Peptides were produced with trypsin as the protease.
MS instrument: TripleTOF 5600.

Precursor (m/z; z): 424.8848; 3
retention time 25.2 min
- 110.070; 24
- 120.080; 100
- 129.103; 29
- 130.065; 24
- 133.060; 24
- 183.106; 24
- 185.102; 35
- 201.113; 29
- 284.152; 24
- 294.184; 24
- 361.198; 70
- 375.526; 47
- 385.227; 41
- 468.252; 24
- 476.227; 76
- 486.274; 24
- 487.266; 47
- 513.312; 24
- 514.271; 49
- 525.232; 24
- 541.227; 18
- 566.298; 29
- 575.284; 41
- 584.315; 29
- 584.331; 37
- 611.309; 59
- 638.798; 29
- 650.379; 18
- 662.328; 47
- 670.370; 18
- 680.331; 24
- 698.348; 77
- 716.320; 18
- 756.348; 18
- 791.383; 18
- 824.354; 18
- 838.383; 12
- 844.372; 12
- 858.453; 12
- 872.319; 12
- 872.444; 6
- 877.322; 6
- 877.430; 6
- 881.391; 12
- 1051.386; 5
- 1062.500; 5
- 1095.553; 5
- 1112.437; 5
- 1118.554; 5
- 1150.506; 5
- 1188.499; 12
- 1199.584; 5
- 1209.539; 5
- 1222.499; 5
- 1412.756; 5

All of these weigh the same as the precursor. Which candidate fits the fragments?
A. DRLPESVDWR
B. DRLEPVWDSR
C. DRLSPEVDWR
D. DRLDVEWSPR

Selected: A, DRLPESVDWR. The number of matched b and y ions is 8 for A, 4 for B, 5 for C and 1 for D.

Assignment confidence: 99%
Fragment annotation: y(2) (361.198) | b(3) (385.227) | y(3) (476.227) | y(4) (575.284) | b(5) (611.309) | y(5) (662.328) | b(6)-18 (680.331) | b(6) (698.348) | y(6) (791.383)